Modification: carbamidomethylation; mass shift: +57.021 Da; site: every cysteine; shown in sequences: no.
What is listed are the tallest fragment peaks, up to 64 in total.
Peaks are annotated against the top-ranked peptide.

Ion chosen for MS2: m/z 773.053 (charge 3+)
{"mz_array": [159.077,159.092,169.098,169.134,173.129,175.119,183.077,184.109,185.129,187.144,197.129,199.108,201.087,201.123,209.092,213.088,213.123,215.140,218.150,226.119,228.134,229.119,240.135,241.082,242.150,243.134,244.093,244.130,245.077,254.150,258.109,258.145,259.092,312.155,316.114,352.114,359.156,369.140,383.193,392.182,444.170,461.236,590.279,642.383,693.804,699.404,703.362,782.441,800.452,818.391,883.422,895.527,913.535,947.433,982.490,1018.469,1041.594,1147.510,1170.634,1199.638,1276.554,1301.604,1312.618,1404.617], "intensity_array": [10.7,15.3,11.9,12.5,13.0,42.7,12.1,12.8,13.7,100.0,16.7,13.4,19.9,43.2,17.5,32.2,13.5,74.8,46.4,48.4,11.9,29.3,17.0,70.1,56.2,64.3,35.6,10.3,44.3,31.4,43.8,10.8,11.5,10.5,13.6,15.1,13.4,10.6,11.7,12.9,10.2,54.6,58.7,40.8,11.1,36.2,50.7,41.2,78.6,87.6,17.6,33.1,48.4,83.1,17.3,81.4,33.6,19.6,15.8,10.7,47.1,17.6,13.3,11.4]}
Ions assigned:
int(TI-CO) 187.144
y7+ 818.391
y8+ 947.433
y9+ 1018.469
b8+ 800.452
int(TI) 215.140
int(EE-H2O) 241.082
int(LE) 243.134
y5+ 590.279
int(LQ) 242.150
y4+ 461.236
y6+ 703.362
b9+ 913.535
y11+ 1276.554
y2+ 218.150
int(ED) 245.077
int(QE) 258.109
y2-NH3+ 201.123
b8-H2O+ 782.441
b6+ 642.383
b7+ 699.404
int(EN) 244.093
b10+ 1041.594
b9-H2O+ 895.527
int(DL) 229.119
int(EA) 201.087
y10+ 1147.510
int(TI-H2O) 197.129
b11+ 1170.634
int(AED) 316.114
int(EA-H2O) 183.077
int(EE) 259.092
y12+ 1404.617
y12-H2O++ 693.804
int(GT) 159.077
int(ENEA) 444.170
Leading candidate: KLEGTIGTLQEEAEDLENEAK
Certainty: 0.98
Mods: none
Elemental formula: C97H161N25O40
Explained intensity: 76%
Cleavages seen: 13 of 20
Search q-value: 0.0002

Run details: The proteins underwent trypsin digestion. Run on Q Exactive.